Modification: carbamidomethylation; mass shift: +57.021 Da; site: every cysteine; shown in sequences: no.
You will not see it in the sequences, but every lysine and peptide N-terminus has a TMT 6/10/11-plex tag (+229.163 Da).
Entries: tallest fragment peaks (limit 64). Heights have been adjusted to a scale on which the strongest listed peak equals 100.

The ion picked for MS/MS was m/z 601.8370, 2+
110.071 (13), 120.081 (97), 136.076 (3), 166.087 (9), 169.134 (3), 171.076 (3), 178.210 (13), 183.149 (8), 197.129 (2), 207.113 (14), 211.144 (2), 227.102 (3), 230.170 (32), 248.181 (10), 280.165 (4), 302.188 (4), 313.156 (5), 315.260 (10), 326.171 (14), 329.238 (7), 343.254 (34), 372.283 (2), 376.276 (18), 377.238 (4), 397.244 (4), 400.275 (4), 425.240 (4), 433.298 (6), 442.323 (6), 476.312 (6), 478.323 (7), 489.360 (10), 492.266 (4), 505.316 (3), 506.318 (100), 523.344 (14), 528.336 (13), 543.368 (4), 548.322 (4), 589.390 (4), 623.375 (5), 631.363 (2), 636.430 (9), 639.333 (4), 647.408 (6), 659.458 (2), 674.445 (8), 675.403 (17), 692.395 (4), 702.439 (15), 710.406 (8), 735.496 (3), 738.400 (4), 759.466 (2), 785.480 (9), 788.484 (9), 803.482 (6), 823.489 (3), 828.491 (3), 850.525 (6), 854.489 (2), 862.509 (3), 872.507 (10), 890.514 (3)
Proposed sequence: LYPVTSFF (confident, 99%)
PTMs: only the fixed ones
Mass error: +0.7 ppm
Backbone bonds with an ion: 6 of 7
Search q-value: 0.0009
Protein: Pyruvate dehydrogenase phosphatase regulatory subunit, mitochondrial (Pdpr, Q7TSQ8)
Measured neutral mass: 1201.659 Da
Order not fixed by the main ion series: P3-V4
Peak identities:
  506.318 b2
  120.081 Imm-F
  343.254 b1
  230.170 cleaved tag
  702.439 b4
  872.507 b6-H2O
  315.260 a1
  166.087 y1
  785.480 b5-H2O
  674.445 a4
  478.323 a2
  803.482 b5
  313.156 y2
  890.514 b6
  169.134 int. PV-CO
  136.076 Imm-Y
  197.129 int. PV

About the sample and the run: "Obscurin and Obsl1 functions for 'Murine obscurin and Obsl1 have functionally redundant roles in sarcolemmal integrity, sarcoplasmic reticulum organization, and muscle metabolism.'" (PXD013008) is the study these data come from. Derived from Mus musculus. Recorded for this sample: run type: fraction series; material: soleus muscle. Peptides were generated by digestion with trypsin. Instrument and fragmentation method: LTQ Orbitrap Elite, HCD.